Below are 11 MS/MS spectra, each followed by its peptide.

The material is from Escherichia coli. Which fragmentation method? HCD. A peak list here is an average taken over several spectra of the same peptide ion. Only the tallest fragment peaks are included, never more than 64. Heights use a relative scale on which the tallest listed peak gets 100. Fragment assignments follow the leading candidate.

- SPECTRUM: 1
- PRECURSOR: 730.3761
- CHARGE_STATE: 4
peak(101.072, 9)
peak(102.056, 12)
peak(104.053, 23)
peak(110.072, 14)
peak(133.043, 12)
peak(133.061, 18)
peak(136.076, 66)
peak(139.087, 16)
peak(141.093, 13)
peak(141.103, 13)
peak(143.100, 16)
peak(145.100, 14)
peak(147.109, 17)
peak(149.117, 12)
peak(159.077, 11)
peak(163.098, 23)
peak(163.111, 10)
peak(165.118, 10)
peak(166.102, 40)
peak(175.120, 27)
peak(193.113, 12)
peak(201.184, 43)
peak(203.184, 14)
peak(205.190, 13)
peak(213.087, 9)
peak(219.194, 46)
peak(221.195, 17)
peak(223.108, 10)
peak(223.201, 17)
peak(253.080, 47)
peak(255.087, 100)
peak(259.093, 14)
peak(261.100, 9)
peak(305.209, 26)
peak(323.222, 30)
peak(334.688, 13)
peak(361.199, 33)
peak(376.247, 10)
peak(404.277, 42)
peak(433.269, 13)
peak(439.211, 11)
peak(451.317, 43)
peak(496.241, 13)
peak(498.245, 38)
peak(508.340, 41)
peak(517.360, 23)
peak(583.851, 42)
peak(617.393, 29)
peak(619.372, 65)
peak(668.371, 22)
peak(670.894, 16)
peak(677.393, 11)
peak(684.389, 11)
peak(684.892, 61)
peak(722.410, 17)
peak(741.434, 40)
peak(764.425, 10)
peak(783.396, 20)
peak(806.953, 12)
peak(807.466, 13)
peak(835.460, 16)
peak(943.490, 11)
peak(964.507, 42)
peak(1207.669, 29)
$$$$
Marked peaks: 451.317 (y1 +K(itraq8)), 508.340 (y2 +G), 668.371 (y3 +C(cam)), 334.688 (y3^2), 783.396 (y4 +D), 583.851 (b5^2), 619.372 (b6^2 +A), 684.892 (b7^2 +M), 741.434 (b8^2 +L), 806.953 (b9^2 +M), 101.072 (imm. Q), 104.053 (imm. M), 133.043 (imm. C(cam)), 136.076 (imm. Y), 305.209 (whole tag), 807.466 (b9^2 M+1)
Proposed peptides:
1. (itraq8)-K(itraq8)QSVDAMLMTGDSYDC(cam)GK(itraq8): 99%
Theoretical neutral mass: 2917.4752 Da

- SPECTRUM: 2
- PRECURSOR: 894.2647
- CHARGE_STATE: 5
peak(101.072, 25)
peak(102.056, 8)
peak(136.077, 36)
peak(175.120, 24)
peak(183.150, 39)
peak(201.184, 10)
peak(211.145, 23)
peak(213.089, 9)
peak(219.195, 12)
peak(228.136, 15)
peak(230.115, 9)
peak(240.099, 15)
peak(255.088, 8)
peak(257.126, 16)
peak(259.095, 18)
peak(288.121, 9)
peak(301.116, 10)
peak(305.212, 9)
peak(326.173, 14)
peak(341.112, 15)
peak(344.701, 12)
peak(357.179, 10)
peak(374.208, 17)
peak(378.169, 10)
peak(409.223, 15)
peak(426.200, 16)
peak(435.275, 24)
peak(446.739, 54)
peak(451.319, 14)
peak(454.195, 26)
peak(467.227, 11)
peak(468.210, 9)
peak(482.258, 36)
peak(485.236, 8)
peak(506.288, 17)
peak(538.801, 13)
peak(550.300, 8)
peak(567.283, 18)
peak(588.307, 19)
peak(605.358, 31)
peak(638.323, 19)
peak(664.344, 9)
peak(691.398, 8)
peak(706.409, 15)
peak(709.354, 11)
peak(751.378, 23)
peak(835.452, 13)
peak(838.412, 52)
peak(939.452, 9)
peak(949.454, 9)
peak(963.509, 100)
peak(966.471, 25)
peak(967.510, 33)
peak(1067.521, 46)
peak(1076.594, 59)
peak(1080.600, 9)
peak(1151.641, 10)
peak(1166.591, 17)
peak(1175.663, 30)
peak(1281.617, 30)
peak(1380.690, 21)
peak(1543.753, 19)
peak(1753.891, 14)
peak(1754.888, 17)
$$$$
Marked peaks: 175.120 (y1 +R), 435.275 (y3 +FL), 550.300 (y4 +D), 664.344 (y5 +N), 751.378 (y6 +S), 838.412 (y7 +S), 966.471 (y8 +Q), 1067.521 (y9 +T), 1166.591 (y10 +V), 1281.617 (y11 +D), 1380.690 (y12 +V), 1543.753 (y13 +Y), 1753.891 (y15 +PI), 506.288 (b2 +(itraq8)-SN), 605.358 (b3 +V), 706.409 (b4 +T), 835.452 (b5 +E), 963.509 (b7 +GA), 1076.594 (b8 +L), 1175.663 (b9 +V), 949.454 (y8-NH3), 183.150 (internal PI-CO), 211.145 (internal PI), 213.089 (internal DP), 228.136 (internal VQ), 230.115 (internal TQ), 257.126 (internal QQ), 288.121 (internal TEG), 326.173 (internal LDP), 357.179 (internal QLD), 374.208 (internal PIY), 378.169 (internal YVD), 485.236 (internal QQLD), 588.307 (internal PIYVD), 101.072 (imm. Q), 102.056 (imm. E), 136.077 (imm. Y), 305.212 (whole tag), 1754.888 (y15 M+1)
Proposed peptides:
1. (itraq8)-SNVTEGALVQNGQATALATVQQLDPIYVDVTQSSNDFLR: 99%
Theoretical neutral mass: 4466.2872 Da

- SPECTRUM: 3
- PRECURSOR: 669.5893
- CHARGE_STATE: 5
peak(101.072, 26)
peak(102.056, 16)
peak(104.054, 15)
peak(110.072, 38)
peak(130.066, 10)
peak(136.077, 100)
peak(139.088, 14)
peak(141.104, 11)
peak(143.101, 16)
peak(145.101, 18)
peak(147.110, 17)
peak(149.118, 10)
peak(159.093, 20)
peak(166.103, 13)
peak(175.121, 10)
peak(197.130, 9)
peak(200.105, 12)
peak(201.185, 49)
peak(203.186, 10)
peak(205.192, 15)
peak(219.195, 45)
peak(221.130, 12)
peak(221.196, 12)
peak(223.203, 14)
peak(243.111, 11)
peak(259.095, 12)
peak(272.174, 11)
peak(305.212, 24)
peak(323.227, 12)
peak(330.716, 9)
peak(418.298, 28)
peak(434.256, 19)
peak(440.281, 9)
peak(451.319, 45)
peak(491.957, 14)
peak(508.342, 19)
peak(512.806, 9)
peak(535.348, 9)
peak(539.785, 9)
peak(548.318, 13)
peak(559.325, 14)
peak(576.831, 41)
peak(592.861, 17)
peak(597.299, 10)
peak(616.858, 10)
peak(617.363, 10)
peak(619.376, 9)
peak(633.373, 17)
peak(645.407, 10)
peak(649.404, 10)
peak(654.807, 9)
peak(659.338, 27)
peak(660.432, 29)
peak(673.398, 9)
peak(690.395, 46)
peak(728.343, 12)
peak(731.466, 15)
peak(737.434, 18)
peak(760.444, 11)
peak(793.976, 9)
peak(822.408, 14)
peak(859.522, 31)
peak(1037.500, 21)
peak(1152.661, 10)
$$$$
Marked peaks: 451.319 (y1 +K(itraq8)), 535.348 (y4^2 +EGK(itraq8)), 592.861 (y5^2 +D), 649.404 (y6^2 +L), 418.298 (b1 +(itraq8)-L), 660.432 (b3 +LE), 512.806 (b6^2 +INH), 616.858 (b8^2 +AH), 673.398 (b9^2 +L), 737.434 (b10^2 +Q), 491.957 (b10^3), 793.976 (b11^2 +L), 619.376 (internal EGK(itraq8)), 101.072 (imm. Q), 102.056 (imm. E), 104.054 (imm. M), 110.072 (imm. H), 305.212 (whole tag), 617.363 (b8^2 M+1)
Proposed peptides:
1. (itraq8)-LLEINHAHLQLMESLLDEGK(itraq8)K(itraq8): 99%
Theoretical neutral mass: 3342.9102 Da

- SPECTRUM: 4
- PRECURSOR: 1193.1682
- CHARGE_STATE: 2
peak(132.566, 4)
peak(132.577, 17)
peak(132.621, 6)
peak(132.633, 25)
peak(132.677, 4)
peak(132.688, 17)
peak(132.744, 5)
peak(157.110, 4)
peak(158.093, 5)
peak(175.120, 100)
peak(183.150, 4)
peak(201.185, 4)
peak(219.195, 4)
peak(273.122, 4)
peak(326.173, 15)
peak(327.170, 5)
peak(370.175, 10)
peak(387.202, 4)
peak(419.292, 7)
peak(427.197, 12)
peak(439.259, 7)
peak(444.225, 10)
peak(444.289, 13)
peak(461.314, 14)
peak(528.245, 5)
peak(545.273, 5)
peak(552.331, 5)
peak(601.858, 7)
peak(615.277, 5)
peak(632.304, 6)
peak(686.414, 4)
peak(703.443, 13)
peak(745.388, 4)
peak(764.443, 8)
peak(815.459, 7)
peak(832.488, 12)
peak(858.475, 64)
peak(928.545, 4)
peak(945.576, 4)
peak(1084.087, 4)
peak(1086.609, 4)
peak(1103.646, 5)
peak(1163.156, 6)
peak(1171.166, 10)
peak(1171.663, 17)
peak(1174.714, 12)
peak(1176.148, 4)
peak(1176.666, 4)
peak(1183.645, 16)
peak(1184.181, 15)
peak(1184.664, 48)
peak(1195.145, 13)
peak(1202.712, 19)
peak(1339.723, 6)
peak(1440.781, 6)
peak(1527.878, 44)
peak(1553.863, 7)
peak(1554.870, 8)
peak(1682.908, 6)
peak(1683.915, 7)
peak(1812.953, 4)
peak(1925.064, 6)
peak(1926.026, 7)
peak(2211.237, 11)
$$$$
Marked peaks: 175.120 (y1 +R), 387.202 (y3 +PD), 444.225 (y4 +G), 545.273 (y5 +T), 632.304 (y6 +S), 745.388 (y7 +I), 858.475 (y8 +I), 1183.645 (y11 +PID), 1339.723 (y13 +GV), 1440.781 (y14 +T), 1553.863 (y15 +L), 1682.908 (y16 +E), 461.314 (b1 +(itraq8)-R), 703.443 (b3 +IE), 832.488 (b4 +E), 945.576 (b5 +L), 1103.646 (b7 +TG), 1202.712 (b8 +V), 1527.878 (b11 +PID), 764.443 (b11^2), 2211.237 (b18), 157.110 (y1-H2O), 158.093 (y1-NH3), 273.122 (y2-NH3), 370.175 (y3-NH3), 427.197 (y4-NH3), 528.245 (y5-NH3), 615.277 (y6-NH3), 686.414 (b3-NH3), 815.459 (b4-NH3), 928.545 (b5-NH3), 1174.714 (a8), 1184.181 (p-H2O^2), 1184.664 (p-NH3^2), 326.173 (internal PID), 439.259 (internal PIDI), 1554.870 (y15 M+1), 1683.915 (y16 M+1)
Proposed peptides:
1. (itraq8)-RIEELTGVPIDIISTGPDR: 99%
Theoretical neutral mass: 2384.3218 Da

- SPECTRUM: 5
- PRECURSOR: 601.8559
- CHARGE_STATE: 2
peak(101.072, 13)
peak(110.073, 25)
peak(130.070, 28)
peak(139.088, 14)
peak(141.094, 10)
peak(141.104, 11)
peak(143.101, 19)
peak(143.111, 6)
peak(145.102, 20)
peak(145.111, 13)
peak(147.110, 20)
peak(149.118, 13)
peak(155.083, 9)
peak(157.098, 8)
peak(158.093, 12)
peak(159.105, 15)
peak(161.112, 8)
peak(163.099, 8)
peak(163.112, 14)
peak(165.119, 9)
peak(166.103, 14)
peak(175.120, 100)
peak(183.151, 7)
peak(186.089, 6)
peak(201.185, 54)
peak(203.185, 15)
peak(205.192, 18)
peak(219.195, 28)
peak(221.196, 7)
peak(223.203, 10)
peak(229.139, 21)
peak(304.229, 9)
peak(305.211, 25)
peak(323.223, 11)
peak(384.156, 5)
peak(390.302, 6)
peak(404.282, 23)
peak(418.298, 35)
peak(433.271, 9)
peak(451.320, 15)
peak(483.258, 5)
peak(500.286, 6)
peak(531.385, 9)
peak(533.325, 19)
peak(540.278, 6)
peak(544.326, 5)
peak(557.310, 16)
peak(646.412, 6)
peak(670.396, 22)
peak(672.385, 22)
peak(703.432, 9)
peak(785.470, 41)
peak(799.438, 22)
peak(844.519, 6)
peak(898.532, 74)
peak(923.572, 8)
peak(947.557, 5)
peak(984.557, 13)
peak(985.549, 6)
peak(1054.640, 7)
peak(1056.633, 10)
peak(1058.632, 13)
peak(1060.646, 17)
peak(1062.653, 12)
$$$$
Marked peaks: 175.120 (y1 +R), 500.286 (y4 +PID), 557.310 (y5 +G), 670.396 (y6 +I), 799.438 (y7 +E), 404.282 (b1 +(itraq8)-V), 533.325 (b2 +E), 646.412 (b3 +I), 703.432 (b4 +G), 158.093 (y1-NH3), 483.258 (y4-NH3), 540.278 (y5-NH3), 305.211 (whole tag)
Proposed peptides:
1. (itraq8)-VEIGPIDR: 99%
Theoretical neutral mass: 1201.6973 Da

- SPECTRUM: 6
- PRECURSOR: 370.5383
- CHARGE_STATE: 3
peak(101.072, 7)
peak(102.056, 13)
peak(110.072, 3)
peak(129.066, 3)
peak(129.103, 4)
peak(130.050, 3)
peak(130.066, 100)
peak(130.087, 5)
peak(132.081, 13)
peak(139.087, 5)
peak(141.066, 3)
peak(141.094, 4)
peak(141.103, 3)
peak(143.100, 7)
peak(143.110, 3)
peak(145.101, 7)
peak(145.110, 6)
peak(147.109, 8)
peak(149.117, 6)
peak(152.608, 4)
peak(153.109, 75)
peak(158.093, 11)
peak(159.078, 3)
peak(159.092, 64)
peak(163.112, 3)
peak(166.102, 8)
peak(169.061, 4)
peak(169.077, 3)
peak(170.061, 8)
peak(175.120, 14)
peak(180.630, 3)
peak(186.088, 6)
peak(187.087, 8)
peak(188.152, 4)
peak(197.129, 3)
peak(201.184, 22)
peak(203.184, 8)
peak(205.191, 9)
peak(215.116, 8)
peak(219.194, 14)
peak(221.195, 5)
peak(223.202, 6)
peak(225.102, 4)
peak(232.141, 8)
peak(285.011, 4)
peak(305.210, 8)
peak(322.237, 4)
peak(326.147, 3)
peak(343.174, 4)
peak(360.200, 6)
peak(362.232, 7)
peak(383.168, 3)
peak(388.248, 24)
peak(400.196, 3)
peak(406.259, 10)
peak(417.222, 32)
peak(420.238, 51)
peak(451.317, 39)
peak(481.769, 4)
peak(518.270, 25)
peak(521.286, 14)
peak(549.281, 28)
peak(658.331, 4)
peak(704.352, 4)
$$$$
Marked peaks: 175.120 (y1 +R), 232.141 (y2 +G), 360.200 (y3 +Q), 417.222 (y4 +G), 518.270 (y5 +T), 704.352 (y6 +W), 406.259 (b1 +(itraq8)-T), 158.093 (y1-NH3), 215.116 (y2-NH3), 343.174 (y3-NH3), 400.196 (y4-NH3), 101.072 (imm. Q), 159.092 (imm. W), 305.210 (whole tag)
Proposed peptides:
1. (itraq8)-TWTGQGR: 99%
Theoretical neutral mass: 1108.5932 Da

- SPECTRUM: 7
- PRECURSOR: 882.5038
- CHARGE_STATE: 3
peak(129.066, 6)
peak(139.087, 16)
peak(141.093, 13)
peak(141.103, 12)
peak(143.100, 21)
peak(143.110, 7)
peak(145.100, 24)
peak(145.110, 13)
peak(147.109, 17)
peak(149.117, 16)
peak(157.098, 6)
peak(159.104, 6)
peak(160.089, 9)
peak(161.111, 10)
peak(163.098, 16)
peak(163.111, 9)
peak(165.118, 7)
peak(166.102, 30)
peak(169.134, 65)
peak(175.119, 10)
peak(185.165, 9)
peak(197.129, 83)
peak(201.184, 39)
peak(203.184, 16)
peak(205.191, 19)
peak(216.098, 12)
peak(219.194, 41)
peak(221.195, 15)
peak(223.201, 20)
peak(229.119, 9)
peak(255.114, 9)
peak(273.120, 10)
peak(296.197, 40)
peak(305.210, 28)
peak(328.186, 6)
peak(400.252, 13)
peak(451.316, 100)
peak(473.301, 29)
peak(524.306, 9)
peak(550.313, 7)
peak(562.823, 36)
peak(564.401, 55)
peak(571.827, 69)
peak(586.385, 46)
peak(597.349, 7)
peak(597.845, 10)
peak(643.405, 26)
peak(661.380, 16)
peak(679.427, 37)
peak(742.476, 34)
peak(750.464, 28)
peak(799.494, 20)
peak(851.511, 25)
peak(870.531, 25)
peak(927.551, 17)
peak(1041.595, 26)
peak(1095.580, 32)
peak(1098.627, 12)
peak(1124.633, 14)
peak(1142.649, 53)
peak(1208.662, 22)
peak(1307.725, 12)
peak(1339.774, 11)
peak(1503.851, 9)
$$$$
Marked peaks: 451.316 (y1 +K(itraq8)), 564.401 (y2 +I), 679.427 (y3 +D), 750.464 (y4 +A), 851.511 (y5 +T), 1095.580 (y7 +DE), 1208.662 (y8 +I), 1307.725 (y9 +V), 1503.851 (y11 +PV), 473.301 (b2 +(itraq8)-PA), 586.385 (b3 +I), 643.405 (b4 +G), 742.476 (b5 +V), 799.494 (b6 +G), 870.531 (b7 +A), 927.551 (b8 +G), 1041.595 (b9 +N), 1142.649 (b10 +T), 1124.633 (b10-H2O), 129.066 (internal GA), 157.098 (internal GV), 169.134 (internal PV-CO), 197.129 (internal PV), 216.098 (internal NT), 229.119 (internal ID), 273.120 (internal GNT), 296.197 (internal PVV), 328.186 (internal VID), 524.306 (internal PVVID), 305.210 (whole tag)
Proposed peptides:
1. (itraq8)-PAIGVGAGNTPVVIDETADIK(itraq8): 99%
Theoretical neutral mass: 2644.4897 Da

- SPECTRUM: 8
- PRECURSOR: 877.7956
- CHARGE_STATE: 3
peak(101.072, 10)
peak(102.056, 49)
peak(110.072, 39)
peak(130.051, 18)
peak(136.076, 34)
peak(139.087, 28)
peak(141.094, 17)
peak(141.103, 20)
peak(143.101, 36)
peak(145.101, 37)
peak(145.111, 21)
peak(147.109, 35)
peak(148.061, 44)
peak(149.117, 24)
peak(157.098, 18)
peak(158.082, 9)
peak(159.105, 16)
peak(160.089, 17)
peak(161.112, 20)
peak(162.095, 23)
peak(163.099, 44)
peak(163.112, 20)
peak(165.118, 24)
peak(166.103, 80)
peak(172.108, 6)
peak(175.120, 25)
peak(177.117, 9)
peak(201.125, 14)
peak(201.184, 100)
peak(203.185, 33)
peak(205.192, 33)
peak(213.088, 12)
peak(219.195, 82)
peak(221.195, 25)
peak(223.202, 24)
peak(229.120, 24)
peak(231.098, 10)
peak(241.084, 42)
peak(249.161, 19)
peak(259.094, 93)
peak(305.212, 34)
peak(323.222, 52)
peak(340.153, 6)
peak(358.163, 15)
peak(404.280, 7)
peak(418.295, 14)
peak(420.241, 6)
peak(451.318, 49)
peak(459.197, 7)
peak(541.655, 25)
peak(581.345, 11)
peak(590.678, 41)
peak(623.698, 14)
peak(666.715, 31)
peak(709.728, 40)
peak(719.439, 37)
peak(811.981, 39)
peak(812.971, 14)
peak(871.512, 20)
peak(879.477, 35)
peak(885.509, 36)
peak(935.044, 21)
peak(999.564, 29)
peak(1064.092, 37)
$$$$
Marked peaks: 148.061 (y1 +E), 719.439 (b8^2), 811.981 (b10^2 +AN), 885.509 (b11^2 +F), 935.044 (b12^2 +V), 999.564 (b13^2 +E), 1064.092 (b14^2 +E), 130.051 (y1-H2O), 259.094 (y2-H2O), 102.056 (imm. E), 305.212 (whole tag)
Proposed peptides:
1. (itraq8)-RAATSVK(itraq8)DANFVEEVEEE: 90%
Theoretical neutral mass: 2630.3649 Da

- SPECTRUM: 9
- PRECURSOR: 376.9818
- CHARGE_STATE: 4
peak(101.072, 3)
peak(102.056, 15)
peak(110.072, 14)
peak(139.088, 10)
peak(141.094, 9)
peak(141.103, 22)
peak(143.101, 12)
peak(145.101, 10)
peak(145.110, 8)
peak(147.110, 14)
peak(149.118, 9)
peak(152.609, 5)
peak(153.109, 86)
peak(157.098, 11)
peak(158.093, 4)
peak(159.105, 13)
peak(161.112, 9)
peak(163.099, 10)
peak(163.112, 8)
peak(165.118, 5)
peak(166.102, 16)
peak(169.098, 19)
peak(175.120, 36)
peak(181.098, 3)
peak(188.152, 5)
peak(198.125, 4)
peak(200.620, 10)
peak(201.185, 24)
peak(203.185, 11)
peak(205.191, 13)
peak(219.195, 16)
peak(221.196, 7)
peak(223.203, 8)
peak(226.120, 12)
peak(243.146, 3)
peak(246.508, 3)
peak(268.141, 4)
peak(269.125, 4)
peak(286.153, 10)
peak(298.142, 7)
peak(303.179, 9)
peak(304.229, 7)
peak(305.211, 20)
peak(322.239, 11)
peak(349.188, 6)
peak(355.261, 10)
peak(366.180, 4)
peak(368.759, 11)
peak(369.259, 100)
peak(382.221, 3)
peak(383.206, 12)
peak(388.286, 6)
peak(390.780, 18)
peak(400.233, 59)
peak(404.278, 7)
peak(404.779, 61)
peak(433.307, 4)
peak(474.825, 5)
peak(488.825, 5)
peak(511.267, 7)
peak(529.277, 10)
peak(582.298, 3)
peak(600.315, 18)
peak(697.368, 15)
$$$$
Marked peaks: 175.120 (y1 +R), 303.179 (y2 +Q), 400.233 (y3 +P), 200.620 (y3^2), 529.277 (y4 +E), 600.315 (y5 +A), 697.368 (y6 +P), 349.188 (y6^2), 369.259 (b1^2 +(itraq8)-K(itraq8)), 404.779 (b2^2 +A), 488.825 (b4^2 +PA), 158.093 (y1-NH3), 286.153 (y2-NH3), 382.221 (y3-H2O), 383.206 (y3-NH3), 511.267 (y4-H2O), 582.298 (y5-H2O), 141.103 (internal AP-CO), 169.098 (internal AP), 198.125 (internal PQ-CO), 226.120 (internal PQ), 298.142 (internal PAE), 101.072 (imm. Q), 102.056 (imm. E), 305.211 (whole tag)
Proposed peptides:
1. (itraq8)-K(itraq8)APAEPQR: 99%
Theoretical neutral mass: 1503.8983 Da

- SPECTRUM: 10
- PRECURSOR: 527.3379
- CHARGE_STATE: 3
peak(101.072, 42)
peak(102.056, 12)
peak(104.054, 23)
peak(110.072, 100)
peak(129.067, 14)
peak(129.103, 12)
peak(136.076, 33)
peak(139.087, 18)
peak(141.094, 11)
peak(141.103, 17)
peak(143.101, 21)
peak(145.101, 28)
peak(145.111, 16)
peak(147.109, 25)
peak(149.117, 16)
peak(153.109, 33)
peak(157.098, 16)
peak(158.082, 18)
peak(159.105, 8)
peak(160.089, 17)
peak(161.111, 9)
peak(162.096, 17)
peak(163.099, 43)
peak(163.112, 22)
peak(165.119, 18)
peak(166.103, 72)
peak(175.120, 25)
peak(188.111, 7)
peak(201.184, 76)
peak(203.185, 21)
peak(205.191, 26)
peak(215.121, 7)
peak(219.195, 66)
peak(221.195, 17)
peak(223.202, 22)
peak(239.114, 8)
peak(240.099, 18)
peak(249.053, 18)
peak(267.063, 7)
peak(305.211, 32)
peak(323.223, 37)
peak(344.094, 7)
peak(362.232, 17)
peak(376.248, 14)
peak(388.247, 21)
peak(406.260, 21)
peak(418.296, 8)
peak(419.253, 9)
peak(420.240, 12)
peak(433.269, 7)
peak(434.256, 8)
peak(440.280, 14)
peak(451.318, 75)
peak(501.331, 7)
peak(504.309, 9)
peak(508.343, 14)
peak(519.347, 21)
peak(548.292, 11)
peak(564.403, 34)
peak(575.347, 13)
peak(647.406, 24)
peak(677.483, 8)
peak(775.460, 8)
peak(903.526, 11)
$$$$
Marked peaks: 451.318 (y1 +K(itraq8)), 564.403 (y2 +I), 677.483 (y3 +I), 406.260 (b1 +(itraq8)-T), 519.347 (b2 +L), 647.406 (b3 +Q), 775.460 (b4 +Q), 903.526 (b5 +Q), 501.331 (b2-H2O), 101.072 (imm. Q), 305.211 (whole tag)
Proposed peptides:
1. (itraq8)-TLQQQIIK(itraq8): 90%
Theoretical neutral mass: 1578.9919 Da

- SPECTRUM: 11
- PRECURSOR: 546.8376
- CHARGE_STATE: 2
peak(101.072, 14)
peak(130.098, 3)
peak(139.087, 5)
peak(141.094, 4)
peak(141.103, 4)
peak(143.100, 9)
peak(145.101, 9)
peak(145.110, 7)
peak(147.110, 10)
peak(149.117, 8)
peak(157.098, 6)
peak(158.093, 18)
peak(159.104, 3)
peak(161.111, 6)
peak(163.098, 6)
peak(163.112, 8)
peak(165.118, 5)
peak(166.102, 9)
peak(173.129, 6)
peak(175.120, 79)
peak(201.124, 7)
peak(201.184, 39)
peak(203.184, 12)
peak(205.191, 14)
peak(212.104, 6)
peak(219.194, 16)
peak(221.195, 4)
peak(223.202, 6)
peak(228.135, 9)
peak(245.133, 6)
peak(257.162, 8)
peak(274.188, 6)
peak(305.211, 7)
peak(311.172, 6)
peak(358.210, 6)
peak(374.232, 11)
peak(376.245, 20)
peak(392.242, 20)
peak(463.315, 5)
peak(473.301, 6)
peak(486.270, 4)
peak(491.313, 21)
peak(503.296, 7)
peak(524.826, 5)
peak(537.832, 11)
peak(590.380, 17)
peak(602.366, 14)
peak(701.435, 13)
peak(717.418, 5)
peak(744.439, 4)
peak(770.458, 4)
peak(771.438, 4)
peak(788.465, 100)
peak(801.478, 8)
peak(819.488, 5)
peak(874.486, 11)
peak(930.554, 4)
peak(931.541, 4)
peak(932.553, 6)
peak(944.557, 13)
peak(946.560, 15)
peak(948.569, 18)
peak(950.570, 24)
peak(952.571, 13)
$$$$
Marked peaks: 175.120 (y1 +R), 274.188 (y2 +V), 503.296 (y4 +QT), 602.366 (y5 +V), 701.435 (y6 +V), 392.242 (b1 +(itraq8)-S), 491.313 (b2 +V), 590.380 (b3 +V), 819.488 (b5 +QT), 158.093 (y1-NH3), 257.162 (y2-NH3), 358.210 (y3-NH3), 486.270 (y4-NH3), 473.301 (b2-H2O), 801.478 (b5-H2O), 463.315 (a2), 537.832 (p-H2O^2), 101.072 (imm. Q), 305.211 (whole tag)
Proposed peptides:
1. (itraq8)-SVVQTVR: 99%
Theoretical neutral mass: 1091.6606 Da